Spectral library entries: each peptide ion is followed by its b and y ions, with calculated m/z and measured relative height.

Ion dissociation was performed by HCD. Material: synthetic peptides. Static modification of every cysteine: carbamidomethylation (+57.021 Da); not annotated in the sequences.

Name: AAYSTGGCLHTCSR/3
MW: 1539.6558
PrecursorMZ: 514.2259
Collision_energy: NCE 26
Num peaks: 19
143.081 13 b2
175.119 2 y1
306.145 7 b3
393.177 2 b4
422.182 3 y3
467.205 6 y7^2+
494.225 2 b5
495.716 9 y8^2+
523.229 10 y4
524.227 42 y9^2+
574.750 63 y10^2+
618.266 100 y11^2+
660.288 12 y5
699.798 59 y12^2+
735.317 7 y13^2+
773.372 4 y6
933.403 1 y7
1047.446 3 y9
1148.494 1 y10

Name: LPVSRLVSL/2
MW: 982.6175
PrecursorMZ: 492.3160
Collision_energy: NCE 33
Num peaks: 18
132.102 15 y1
211.144 14 b2
219.134 33 y2
277.176 8 b5^2+
310.213 2 b3
318.202 1 y3
333.719 3 b6^2+
383.253 2 b7^2+
426.769 9 b8^2+
435.774 100 y8^2+
553.346 11 b5
587.388 4 y5
666.430 6 b6
674.420 83 y6
765.498 10 b7
773.488 91 y7
852.530 5 b8
870.541 61 y8

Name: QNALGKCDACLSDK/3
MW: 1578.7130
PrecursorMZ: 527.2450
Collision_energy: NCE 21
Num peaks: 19
147.113 3 y1
243.109 8 b2
311.647 4 y5^2+
314.146 4 b3
347.165 1 y6^2+
349.172 4 y3
462.256 10 y4
479.724 2 b9^2+
484.694 5 y8^2+
548.742 7 y9^2+
577.252 100 y10^2+
612.346 1 b6
622.286 16 y5
633.794 30 y11^2+
669.313 44 y12^2+
693.324 8 y6
726.334 10 y13^2+
808.351 6 y7
968.381 1 y8

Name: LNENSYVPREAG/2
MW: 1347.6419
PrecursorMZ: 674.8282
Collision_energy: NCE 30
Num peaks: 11
228.134 27 b2
357.177 9 b3
432.220 4 y4
471.220 4 b4
529.273 100 y5
628.341 26 y6
791.405 28 y7
878.437 27 y8
992.480 29 y9
1121.522 19 y10
1235.565 5 y11

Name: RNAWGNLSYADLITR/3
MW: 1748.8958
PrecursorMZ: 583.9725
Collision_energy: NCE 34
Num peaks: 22
175.119 13 y1
264.638 3 b4^2+
271.151 1 b2
276.167 11 y2
342.188 11 b3
350.170 1 b6^2+
389.251 17 y3
406.712 8 b7^2+
450.228 5 b8^2+
502.335 47 y4
528.268 20 b4
585.289 20 b5
617.362 58 y5
688.399 74 y6
699.332 100 b6
812.416 16 b7
851.462 67 y7
899.448 21 b8
938.494 55 y8
1051.578 3 y9
1062.512 3 b9
1248.576 3 b11

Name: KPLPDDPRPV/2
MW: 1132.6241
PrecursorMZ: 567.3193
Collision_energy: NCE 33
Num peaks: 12
215.139 3 y2
226.155 6 b2
339.239 15 b3
398.203 7 y7^2+
454.745 1 y8^2+
468.293 100 y4
503.272 1 y9^2+
583.320 1 y5
666.346 25 b6
795.400 11 y7
908.484 3 y8
1005.536 4 y9

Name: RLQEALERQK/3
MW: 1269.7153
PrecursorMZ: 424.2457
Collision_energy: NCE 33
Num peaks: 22
147.113 7 y1
199.629 8 b3^2+
216.140 5 y3^2+
264.150 9 b4^2+
270.192 39 b2
275.171 2 y2
280.661 3 y4^2+
299.669 2 b5^2+
337.203 13 y5^2+
372.722 9 y6^2+
398.251 67 b3
431.272 19 y3
498.783 15 b8^2+
527.294 100 b4
560.315 63 y4
562.812 9 b9^2+
598.331 45 b5
673.399 44 y5
711.415 5 b6
744.436 14 y6
840.457 3 b7
873.479 5 y7

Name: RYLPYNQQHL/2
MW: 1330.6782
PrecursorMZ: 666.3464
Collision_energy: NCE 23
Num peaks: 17
269.161 42 y2
320.172 3 b2
397.219 6 y3
433.256 36 b3
468.240 4 b7^2+
525.278 2 y4
530.309 2 b4
532.270 2 b8^2+
600.799 100 b9^2+
639.321 6 y5
693.372 10 b5
802.384 2 y6
807.415 9 b6
899.437 29 y7
935.473 15 b7
1063.532 64 b8
1175.584 3 y9

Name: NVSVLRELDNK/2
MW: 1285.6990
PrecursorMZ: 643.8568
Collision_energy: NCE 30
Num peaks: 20
147.113 18 y1
214.119 43 b2
261.156 84 y2
301.151 8 b3
376.183 11 y3
400.219 1 b4
489.267 7 y4
493.785 1 y8^2+
537.301 32 y9^2+
586.835 14 y10^2+
618.309 4 y5
669.404 5 b6
774.410 11 y6
798.447 9 b7
887.495 21 y7
911.531 15 b8
986.563 15 y8
1026.558 100 b9
1073.595 94 y9
1140.601 19 b10

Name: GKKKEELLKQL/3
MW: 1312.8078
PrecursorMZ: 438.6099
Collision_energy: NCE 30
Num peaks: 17
132.102 100 y1
186.124 43 b2
251.173 8 y4^2+
260.160 25 y2
286.182 17 b5^2+
350.703 29 b6^2+
388.255 28 y3
407.245 46 b7^2+
442.314 9 b4
463.787 42 b8^2+
501.340 27 y4
527.835 44 b9^2+
564.853 46 y9^2+
591.864 44 b10^2+
700.399 21 b6
813.483 12 b7
926.567 29 b8